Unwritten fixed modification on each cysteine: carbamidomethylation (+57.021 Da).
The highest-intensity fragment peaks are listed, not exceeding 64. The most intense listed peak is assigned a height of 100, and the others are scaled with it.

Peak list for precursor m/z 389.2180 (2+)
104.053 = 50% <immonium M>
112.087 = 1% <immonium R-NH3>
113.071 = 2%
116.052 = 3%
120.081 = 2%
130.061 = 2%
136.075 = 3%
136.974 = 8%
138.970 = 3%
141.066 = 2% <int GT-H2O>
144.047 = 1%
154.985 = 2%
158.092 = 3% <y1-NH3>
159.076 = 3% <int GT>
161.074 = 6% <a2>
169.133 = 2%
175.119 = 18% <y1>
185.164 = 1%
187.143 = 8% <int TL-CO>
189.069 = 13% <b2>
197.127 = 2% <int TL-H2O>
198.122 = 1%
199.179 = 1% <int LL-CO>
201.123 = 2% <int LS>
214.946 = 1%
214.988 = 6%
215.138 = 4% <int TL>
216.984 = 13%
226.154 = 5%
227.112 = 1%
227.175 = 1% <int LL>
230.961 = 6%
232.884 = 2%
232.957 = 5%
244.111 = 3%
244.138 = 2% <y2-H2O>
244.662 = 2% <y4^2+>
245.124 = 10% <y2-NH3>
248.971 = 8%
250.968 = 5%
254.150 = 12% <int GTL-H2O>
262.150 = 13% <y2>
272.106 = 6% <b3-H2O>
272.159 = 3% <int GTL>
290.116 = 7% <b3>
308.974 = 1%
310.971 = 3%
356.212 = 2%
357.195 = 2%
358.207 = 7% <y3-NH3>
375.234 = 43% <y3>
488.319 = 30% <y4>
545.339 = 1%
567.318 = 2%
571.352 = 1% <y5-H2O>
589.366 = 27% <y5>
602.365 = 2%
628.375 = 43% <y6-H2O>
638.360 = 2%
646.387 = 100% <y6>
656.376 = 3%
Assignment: MGTLLSR
Posterior probability: 99%
Not ruled out: -
Formula: C32H60N10O10S | Precursor mass error: -0.0 ppm | Intensity explained: 80% | Cleavages seen: 6 of 6 | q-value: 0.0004 | Observed mass: 776.421 Da | Order not shown by the fragments: none

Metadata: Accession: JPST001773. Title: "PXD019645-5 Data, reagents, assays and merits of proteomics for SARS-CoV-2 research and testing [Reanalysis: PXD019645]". The digestion used trypsin. Mass spectrometer used: Orbitrap Fusion Lumos.